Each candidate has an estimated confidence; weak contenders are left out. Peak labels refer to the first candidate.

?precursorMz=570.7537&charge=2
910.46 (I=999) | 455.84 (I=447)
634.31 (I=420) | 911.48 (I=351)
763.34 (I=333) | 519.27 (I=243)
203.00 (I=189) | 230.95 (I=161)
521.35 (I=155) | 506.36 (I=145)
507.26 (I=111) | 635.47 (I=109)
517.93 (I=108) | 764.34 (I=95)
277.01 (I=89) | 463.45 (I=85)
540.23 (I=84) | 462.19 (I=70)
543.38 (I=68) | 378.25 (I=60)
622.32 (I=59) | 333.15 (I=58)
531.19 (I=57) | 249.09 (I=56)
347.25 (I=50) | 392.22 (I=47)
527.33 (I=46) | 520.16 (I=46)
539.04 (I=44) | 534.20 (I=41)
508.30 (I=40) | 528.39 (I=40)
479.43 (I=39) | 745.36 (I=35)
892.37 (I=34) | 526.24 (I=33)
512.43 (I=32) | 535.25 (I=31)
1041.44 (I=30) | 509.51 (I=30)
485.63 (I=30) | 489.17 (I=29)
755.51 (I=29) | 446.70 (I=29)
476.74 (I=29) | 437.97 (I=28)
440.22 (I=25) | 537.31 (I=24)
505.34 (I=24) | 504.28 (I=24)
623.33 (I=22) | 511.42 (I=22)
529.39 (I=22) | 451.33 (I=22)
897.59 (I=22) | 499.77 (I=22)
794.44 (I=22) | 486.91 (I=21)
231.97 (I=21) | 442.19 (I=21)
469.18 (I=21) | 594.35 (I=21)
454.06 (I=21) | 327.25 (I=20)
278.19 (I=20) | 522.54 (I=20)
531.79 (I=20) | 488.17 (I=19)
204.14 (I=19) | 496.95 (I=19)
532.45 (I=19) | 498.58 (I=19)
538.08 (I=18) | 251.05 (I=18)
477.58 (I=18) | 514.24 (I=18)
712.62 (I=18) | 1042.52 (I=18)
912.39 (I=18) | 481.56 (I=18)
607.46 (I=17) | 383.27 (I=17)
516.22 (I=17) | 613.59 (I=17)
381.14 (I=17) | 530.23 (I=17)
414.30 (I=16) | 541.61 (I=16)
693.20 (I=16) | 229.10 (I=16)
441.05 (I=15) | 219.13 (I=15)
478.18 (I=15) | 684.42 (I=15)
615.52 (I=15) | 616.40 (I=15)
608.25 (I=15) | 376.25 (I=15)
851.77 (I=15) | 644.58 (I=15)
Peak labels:
910.46 y8
455.84 y8++
634.31 y6
911.48 y8 13C
763.34 y7
519.27 y5
203.00 a2
521.35 y9++
507.26 b4
635.47 y6 13C
764.34 y7 13C
462.19 y4
378.25 b3
622.32 b5
347.25 y3
520.16 y5 13C
508.30 b4 13C
745.36 y7-H2O
892.37 y8-H2O
1041.44 y9
489.17 b4-H2O
623.33 b5 13C
794.44 b7
1042.52 y9 13C
Proposed peptide: VMFEDGDTAR
Certainty: high, 99%
PTMs: none; Monoisotopic mass: 1139.4917 Da; Intensity explained: 62%; Precursor neutral mass: 1139.493 Da

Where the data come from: The study's record names Triticum aestivum and [Pennisetum] glaucum subsp. monodii. Sample conditions: extract: total protein, SDS-PAGE pre-fractionated, in-gel tryptic digest. For digestion, trypsin was used. Acquisition: CID on LTQ Orbitrap Elite. Fragment masses are of low resolution, good to about 0.5 m/z.